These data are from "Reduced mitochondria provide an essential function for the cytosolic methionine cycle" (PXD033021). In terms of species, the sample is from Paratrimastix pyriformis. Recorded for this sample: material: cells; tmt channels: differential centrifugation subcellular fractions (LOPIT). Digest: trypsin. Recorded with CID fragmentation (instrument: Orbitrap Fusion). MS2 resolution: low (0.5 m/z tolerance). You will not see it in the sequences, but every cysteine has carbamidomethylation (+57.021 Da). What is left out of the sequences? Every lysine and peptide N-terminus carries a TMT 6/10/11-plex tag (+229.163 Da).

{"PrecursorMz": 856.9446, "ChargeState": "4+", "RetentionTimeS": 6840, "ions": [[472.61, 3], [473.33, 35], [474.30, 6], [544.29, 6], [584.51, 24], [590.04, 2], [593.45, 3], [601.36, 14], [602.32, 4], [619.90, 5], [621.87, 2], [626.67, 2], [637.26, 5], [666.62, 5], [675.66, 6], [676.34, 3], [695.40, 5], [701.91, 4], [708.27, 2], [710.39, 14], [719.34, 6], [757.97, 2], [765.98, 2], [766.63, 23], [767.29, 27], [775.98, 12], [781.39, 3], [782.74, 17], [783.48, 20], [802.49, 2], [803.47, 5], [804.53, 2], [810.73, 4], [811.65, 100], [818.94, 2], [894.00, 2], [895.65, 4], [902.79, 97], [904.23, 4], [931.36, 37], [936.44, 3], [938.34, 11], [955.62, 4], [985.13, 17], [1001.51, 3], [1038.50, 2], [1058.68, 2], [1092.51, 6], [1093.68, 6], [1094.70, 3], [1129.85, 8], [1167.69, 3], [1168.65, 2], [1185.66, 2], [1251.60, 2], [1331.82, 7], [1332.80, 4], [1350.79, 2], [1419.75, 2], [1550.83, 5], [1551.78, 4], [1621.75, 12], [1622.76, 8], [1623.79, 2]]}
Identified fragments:
y2	473.33
y2 isotope	474.30
y3	544.29
y10^2	584.51
y4	601.36
y4 isotope	602.32
y11^2	619.90
b12^2	775.98
b5	781.39
y15^2	782.74
y6	803.47
y6 isotope	804.53
b13^2	811.65
b15^2	895.65
y18^2	902.79
b16^2	931.36
y19^2	938.34
y8-H2O	955.62
b21^2	1129.85
y10	1167.69
y10 isotope	1168.65
b9	1251.60
b12	1550.83
b12 isotope	1551.78
b13	1621.75
b13 isotope	1622.76
Putative peptide: SGYEDPDEEVSLAPAAPASAAPPAVTTGAPK, confident
Molecular formula: C145[13C]8H240N34[15N]2O52 | Intensity explained: 67% | Bond coverage: 12 of 30 | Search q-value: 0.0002 | Protein: Ion-transporting P-type ATPase (PAPYR_4941, A0ABQ8UL26) | Species: Paratrimastix pyriformis | Measured neutral mass: 3423.749 Da | Order not shown by the fragments: S1-D5, P6-E9, V10-L12, P14-A15, P17-A20, P22-V25, P30-K31